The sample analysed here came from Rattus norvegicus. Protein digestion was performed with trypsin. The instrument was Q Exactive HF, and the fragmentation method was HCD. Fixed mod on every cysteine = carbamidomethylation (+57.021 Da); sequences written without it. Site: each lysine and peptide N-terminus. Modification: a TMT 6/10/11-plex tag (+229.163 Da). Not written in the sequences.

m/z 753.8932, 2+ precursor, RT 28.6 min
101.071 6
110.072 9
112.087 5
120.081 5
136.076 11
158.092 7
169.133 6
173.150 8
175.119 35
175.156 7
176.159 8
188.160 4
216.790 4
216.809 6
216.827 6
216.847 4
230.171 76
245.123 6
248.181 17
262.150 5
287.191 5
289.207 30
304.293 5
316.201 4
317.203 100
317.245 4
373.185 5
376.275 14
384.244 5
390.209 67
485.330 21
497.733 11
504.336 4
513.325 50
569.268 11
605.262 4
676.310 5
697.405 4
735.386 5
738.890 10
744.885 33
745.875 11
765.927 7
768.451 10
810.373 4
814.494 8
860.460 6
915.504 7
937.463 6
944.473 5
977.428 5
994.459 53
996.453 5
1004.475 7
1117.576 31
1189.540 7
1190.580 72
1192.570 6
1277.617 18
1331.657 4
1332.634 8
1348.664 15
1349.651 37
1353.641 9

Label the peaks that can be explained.
175.119 = y1 | 262.150 = y2 | 390.209 = y3 | 810.373 = y7 | 994.459 = y9 | 497.733 = y9^2+ | 1190.580 = y11 | 317.203 = b1 | 513.325 = b3 | 697.405 = b5 | 768.451 = b6 | 915.504 = b7 | 1117.576 = b9 | 158.092 = y1-NH3 | 245.123 = y2-NH3 | 373.185 = y3-NH3 | 977.428 = y9-NH3 | 289.207 = a1 | 485.330 = a3 | 744.885 = precursor-H2O^2+ | 101.071 = immonium Q | 112.087 = immonium R-NH3 | 120.081 = immonium F | 230.171 = cleaved tag

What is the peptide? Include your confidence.
SPVPSAFSDQSR
Assignment confidence: 0.99

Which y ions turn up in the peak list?
y1, y2, y3, y7, y9 and y11.

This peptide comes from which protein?
Serine/arginine repetitive matrix 2 (Srrm2, A0A8I6A2Y2), residues 2407 to 2418 (other genes whose proteins hold it: 1).

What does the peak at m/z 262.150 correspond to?
m/z 262.150 = y2; the last 2 residues (SR), charge 1+.